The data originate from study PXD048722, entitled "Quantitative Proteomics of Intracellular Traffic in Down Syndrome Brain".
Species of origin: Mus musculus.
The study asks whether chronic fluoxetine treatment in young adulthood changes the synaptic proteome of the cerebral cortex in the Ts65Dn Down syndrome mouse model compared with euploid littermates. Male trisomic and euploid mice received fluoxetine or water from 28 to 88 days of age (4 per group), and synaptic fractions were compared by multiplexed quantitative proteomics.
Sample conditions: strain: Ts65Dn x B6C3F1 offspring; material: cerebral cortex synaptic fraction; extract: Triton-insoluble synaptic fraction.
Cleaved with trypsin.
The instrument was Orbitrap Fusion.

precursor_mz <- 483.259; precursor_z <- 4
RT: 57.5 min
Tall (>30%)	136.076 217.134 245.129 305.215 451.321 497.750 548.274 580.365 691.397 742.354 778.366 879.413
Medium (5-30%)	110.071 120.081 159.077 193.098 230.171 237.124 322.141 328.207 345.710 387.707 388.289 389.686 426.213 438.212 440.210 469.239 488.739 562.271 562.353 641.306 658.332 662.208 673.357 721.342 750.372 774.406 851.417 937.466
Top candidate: TGYTYRHPFVQEK(tmtpro) [almost certain]
Modifications: a TMTpro tag on K13 | Formula: C83[13C]7H133N21[15N]2O24 | Calculated mass: 1929.0069 Da | Intensity explained: 63% | Bonds covered: 8 of 12 | Taxon: Mus musculus | Neutral mass: 1929.007 Da | Order taken from the database: T1-G2, T4-R6, V10-Q11
Interpreted peaks: y1 +K(tmtpro) 451.321 | y2 +E 580.365 | b2 +TG 159.077 | b3 +Y 322.141 | b6 +TYR 742.354 | b7 +H 879.413 | b7(2+) 440.210 | b8(2+) +P 488.739 | b9(2+) +F 562.271 | y2-H2O 562.353 | y3-NH3 691.397 | y3-H2O(2+) 345.710 | a7 851.417 | internal-PF-CO 217.134 | internal-PF 245.129 | immonium H 110.071 | immonium F 120.081 | immonium Y 136.076 | cleaved tag 305.215